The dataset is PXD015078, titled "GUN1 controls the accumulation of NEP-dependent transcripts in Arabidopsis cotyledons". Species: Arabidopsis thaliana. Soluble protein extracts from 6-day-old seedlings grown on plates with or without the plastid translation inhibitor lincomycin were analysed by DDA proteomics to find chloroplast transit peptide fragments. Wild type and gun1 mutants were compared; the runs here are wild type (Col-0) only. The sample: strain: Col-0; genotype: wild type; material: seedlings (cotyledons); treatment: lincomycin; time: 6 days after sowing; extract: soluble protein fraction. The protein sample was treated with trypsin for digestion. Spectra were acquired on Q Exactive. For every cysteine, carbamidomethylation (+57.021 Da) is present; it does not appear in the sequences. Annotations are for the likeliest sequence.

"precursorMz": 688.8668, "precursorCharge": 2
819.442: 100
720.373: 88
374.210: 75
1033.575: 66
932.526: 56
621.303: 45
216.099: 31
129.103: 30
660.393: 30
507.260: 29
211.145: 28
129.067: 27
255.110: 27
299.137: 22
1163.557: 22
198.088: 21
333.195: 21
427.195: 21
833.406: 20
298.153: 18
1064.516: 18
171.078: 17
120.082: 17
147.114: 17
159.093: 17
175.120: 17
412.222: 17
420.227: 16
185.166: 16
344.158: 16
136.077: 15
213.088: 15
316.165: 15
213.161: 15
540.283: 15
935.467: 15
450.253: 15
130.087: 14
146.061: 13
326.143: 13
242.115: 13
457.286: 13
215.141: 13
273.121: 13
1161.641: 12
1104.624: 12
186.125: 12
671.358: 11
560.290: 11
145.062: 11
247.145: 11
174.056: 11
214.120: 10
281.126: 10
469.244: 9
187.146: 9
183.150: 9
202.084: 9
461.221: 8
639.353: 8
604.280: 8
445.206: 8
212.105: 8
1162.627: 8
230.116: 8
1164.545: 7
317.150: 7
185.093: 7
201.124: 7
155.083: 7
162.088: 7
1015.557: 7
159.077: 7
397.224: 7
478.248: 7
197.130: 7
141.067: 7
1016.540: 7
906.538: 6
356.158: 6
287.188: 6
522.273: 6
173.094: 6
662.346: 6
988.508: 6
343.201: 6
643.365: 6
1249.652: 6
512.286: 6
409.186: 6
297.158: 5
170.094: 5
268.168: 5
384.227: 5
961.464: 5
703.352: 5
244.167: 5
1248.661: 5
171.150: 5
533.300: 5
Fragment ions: b2+ = 129.067 | y1-H2O+ = 129.103 | y1-NH3+ = 130.087 | internal AS-H2O = 141.067 | internal SG = 145.062 | y1+ = 147.114 | internal AT-H2O = 155.083 | internal AS = 159.077 | W immonium = 159.093 | internal AT = 173.094 | internal LV-CO = 185.166 | internal VN-CO = 186.125 | internal TL-CO = 187.146 | internal TL-H2O = 197.130 | b3-H2O+ = 198.088 | internal NS = 202.084 | internal GAT-H2O = 212.105 | internal LV = 213.161 | internal VN = 214.120 | internal TL = 215.141 | b3+ = 216.099 | internal GAT = 230.116 | b4-H2O+ = 255.110 | b4+ = 273.121 | y2-NH3+ = 316.165 | internal SGAT = 317.150 | y2+ = 333.195 | internal GATL = 343.201 | b5+ = 344.158 | y3+ = 420.227 | b6-H2O+ = 427.195 | b6+ = 445.206 | y4+ = 507.260 | b7-H2O+ = 540.283 | y5-NH3+ = 604.280 | y5+ = 621.303 | b8-H2O+ = 639.353 | y6-NH3+ = 703.352 | y6+ = 720.373 | y7+ = 819.442 | y8+ = 932.526 | y9-H2O+ = 1015.557 | y9-NH3+ = 1016.540 | y9+ = 1033.575 | y11+ = 1161.641 | y12+ = 1248.661
First choice: GASGATLVVNSSWK [99%]
Calculated mass: 1375.7096 Da | Share of listed intensity explained: 58% | Backbone bonds with an ion: 12 of 13 | Neutral mass: 1375.719 Da | Order taken from the database: G1-A2